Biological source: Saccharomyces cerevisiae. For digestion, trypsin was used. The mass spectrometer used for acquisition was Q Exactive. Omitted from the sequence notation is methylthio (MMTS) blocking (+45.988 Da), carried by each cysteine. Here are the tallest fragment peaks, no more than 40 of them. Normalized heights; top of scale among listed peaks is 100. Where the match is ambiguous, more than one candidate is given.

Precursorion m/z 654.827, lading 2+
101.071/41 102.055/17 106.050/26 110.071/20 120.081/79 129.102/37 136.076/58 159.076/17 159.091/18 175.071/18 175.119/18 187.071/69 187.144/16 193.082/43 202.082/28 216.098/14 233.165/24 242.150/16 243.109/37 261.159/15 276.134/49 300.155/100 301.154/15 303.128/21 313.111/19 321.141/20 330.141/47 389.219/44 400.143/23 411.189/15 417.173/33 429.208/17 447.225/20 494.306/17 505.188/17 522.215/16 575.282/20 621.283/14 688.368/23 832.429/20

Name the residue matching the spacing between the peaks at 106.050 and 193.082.
Taking the difference yields 87.032, in agreement with serine (S), residue mass 87.032.

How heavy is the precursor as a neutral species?
Using (m/z − 1.00728) × 2, the mass is 1307.639 Da.

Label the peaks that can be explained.
106.050 y1; 193.082 y2; 321.141 y3; 522.215 y5; 621.283 y6; 187.071 b2; 300.155 b3; 447.225 b4; 575.282 b5; 688.368 b6; 175.071 y2-H2O; 303.128 y3-H2O; 417.173 y4-H2O; 505.188 y5-NH3; 159.076 a2; 202.082 internal SN; 216.098 internal QS; 233.165 internal LF-CO; 242.150 internal QI; 243.109 internal NQ; 261.159 internal LF; 276.134 internal FQ; 330.141 internal SNQ; 389.219 internal LFQ; 429.208 internal VSNQ; 101.071 imm Q; 102.055 imm E; 120.081 imm F

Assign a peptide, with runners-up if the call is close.
GELFQIVSNQSS
Confidence: 99%

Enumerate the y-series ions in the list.
y1, y2, y3, y5 and y6.

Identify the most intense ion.
The ion b3 accounts for m/z 300.155: the first 3 residues (GEL), charge 1+.